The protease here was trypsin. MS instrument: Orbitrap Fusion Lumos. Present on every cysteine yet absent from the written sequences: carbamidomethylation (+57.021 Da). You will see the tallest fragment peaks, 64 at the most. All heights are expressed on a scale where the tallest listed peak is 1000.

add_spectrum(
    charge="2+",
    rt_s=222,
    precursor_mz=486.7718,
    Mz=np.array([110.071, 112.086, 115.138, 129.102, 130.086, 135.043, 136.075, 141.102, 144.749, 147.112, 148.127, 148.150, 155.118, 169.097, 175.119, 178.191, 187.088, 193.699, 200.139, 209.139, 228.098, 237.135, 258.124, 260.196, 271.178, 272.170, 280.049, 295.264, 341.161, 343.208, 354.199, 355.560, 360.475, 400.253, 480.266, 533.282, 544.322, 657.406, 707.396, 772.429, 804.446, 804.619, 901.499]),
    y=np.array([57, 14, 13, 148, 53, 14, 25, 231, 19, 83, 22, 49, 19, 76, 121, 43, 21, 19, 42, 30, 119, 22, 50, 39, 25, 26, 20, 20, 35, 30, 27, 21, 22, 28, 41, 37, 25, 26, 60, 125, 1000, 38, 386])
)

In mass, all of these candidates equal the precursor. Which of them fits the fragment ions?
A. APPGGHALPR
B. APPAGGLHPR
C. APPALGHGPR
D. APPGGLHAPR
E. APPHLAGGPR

Answer: D
Matched b and y ions per candidate: 7 for A, 7 for B, 7 for C, 9 for D and 7 for E.

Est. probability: 99%
Marked peaks: 110.071 immonium H, 112.086 immonium R-NH3, 141.102 a2, 169.097 b2, 175.119 y1, 272.170 y2, 343.208 y3, 354.199 y7²⁺, 480.266 y4, 533.282 internal PGGLHA, 707.396 y7, 804.446 y8, 901.499 y9